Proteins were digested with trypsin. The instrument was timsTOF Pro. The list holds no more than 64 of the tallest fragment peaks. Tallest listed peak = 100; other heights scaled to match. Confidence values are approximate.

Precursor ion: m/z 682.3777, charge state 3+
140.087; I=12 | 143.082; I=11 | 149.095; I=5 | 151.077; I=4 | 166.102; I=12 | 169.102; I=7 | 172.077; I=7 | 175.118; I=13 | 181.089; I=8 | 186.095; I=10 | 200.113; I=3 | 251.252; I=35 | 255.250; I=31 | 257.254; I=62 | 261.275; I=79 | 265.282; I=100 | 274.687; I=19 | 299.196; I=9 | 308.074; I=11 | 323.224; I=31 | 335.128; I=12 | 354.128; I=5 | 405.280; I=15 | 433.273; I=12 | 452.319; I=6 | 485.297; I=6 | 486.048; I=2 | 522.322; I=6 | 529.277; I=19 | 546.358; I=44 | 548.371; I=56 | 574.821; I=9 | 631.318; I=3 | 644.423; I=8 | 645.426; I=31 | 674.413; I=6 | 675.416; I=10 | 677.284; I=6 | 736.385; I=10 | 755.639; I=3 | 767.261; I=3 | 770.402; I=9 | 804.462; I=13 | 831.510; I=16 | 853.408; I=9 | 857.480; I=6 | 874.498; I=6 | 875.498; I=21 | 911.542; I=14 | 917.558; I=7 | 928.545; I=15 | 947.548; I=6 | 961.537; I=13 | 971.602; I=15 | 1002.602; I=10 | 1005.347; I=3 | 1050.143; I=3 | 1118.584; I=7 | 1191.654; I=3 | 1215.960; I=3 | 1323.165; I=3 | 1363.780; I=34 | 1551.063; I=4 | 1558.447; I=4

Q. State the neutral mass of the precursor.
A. Neutral mass: 2044.111 Da; formula: (m/z − 1.00728) × 3.

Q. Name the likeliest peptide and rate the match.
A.
- [TMTpro]-QLQEAAGDPDAPPK[TMTpro] - high

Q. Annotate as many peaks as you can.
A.
548.37: y2
546.36: b2
645.43: y3
274.69: y2^2
405.28: a1
928.55: y6
433.27: b1
874.50: b5
857.48: b5-NH3
674.41: b3